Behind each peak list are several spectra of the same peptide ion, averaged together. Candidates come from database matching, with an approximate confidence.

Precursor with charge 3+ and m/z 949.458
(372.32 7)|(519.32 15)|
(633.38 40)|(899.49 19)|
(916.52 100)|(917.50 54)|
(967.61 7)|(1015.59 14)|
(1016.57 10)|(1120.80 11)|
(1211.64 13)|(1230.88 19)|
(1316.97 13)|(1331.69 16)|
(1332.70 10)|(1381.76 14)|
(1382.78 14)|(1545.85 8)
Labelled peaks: y6 at 633.38 | y8 +PW at 916.52 | y9 +V at 1015.59 | y12 +GC[Carbamidomethyl]V at 1331.69 | y20++ at 1120.80 | y22++ +YG at 1230.88 | y24++ +AT at 1316.97 | y3-H2O at 372.32 | y8-NH3 at 899.49 | y8 iso1 at 917.50 | y9 iso1 at 1016.57 | y12 iso1 at 1332.70
Matches:
1) TLATYGINAVC[Carbamidomethyl]THLGC[Carbamidomethyl]VVPWN[Deamidated]GAENK: about even
2) TLATYGINAVC[Carbamidomethyl]THLGC[Carbamidomethyl]VVPWNGAEN[Deamidated]K: less likely

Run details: This sample is of Zea mays origin. The experiment used HCD for fragmentation. Fragment m/z values are accurate only to about 0.5.